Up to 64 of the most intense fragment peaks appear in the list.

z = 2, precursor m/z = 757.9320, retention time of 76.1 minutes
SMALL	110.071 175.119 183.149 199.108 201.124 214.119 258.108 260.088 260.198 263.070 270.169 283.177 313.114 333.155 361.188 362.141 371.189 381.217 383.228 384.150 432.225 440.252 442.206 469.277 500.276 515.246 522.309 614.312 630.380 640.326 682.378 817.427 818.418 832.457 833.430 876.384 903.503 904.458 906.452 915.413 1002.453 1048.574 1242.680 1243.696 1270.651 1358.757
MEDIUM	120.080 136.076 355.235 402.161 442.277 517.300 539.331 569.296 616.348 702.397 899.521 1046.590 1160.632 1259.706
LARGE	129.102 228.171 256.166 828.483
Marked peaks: y2 (260.198) | y4 (517.300) | y5 (630.380) | y7 (828.483) | y8 (899.521) | y9 (1046.590) | y10 (1160.632) | y11 (1259.706) | y12 (1358.757) | b2 (256.166) | b3 (355.235) | b4 (469.277) | b5 (616.348) | y4-NH3 (500.276) | y11-NH3 (1242.680) | a1 (129.102) | a2 (228.171) | internal-PT (199.108) | internal-VN (214.119) | internal-QE (258.108) | internal-NFA (333.155) | internal-VNF (361.188) | internal-APTI (383.228) | internal-VNFA (432.225) | internal-PTIQ (440.252) | internal-PTIQE (569.296) | internal-PTIQEI (682.378) | F immonium (120.080)
Interpretation: [Carbamidomethyl]-VVVNFAPTIQEIK
How sure: 80%
Could also be: none of these, probability 20%

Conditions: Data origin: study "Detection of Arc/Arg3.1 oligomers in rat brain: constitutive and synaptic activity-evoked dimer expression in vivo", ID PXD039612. Sample species: Rattus norvegicus. The study asks whether Arc/Arg3.1 forms oligomers in mammalian brain, using in situ crosslinking, Arc immunoprecipitation and SDS-PAGE. Gel bands matching Arc monomer, dimer or oligomer sizes were excised and analysed by LC-MS/MS to confirm Arc in them. Dentate gyrus tissue after LTP induction in rats was compared with contralateral control tissue by immunoblotting. Peptides were generated by digestion with trypsin. Note that the data were acquired on Orbitrap Exploris 480 with HCD fragmentation.